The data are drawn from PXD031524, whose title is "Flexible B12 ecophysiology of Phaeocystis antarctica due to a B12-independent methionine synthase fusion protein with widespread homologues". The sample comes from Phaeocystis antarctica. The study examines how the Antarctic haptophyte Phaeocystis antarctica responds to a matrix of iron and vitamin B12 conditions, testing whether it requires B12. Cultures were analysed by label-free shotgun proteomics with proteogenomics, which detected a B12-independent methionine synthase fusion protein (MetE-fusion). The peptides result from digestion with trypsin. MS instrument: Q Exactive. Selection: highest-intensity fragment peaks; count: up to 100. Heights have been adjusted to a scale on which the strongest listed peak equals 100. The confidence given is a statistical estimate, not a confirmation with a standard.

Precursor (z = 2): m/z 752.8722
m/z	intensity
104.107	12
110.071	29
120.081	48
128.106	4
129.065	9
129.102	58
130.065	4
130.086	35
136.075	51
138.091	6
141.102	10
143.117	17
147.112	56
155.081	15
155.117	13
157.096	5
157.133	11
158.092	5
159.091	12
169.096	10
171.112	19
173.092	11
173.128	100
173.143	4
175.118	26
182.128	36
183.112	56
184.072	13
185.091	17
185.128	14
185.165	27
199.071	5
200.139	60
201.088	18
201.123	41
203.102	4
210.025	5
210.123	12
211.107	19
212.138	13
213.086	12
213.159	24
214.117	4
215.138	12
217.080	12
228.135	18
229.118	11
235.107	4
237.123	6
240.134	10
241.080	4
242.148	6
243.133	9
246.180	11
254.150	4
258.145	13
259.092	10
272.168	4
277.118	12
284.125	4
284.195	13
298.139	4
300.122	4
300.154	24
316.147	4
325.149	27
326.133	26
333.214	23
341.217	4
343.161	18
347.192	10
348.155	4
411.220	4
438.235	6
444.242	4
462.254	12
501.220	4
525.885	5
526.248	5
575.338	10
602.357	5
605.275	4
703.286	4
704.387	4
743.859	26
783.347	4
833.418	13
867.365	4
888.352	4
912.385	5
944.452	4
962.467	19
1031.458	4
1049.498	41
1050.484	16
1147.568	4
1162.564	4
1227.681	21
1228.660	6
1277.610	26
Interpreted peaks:
* 200.139 = a2
* 129.102 = y1-H2O
* 147.112 = y1
* 1049.498 = y9
* 130.086 = y1-NH3
* 325.149 = b3-H2O
* 743.859 = parent-H2O(2+)
* 326.133 = b3-NH3
* 1277.610 = y11
* 333.214 = y3
* 211.107 = b2-NH3
* 962.467 = y8
* 343.161 = b3
* 228.135 = b2
* 833.418 = y7
* 462.254 = y4
* 210.123 = b2-H2O
* 246.180 = y2
* 575.338 = y5
* 438.235 = b4-H2O
* 912.385 = b8-H2O
* 526.248 = b5-NH3
* 316.147 = internal DLS
* 704.387 = y6
* 783.347 = b7-H2O
* 298.139 = internal DLS-H2O
* 444.242 = y4-H2O
* 501.220 = internal EEEL
* 944.452 = y8-H2O
Candidate sequences:
* QVDLSEEELESVK 0.99
Theoretical neutral mass: 1503.7304 Da
Error: -0.4 ppm
Source protein: OBG-type G domain-containing protein (PANT1444_LOCUS7482, A0A7S0HHZ6)
Position in protein: 223-235
Species: Phaeocystis antarctica
Neutral mass: 1503.730 Da